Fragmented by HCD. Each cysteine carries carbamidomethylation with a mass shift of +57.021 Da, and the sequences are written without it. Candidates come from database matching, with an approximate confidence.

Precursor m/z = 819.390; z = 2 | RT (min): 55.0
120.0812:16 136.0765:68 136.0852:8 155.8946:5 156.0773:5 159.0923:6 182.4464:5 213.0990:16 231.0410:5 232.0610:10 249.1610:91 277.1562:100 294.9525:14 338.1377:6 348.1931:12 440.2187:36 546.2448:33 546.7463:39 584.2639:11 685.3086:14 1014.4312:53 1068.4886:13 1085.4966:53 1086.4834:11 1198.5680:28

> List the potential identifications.
YLYLASNQTNAWGH
Conf.: high, 99%

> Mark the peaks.
136.0765 = immonium Y | 156.0773 = y1 | 159.0923 = immonium W | 213.0990 = y2 | 249.1610 = a2 | 277.1562 = b2 | 348.1931 = int YLA | 440.2187 = b3 | 584.2639 = y5 | 685.3086 = y6 | 1014.4312 = y9 | 1198.5680 = y11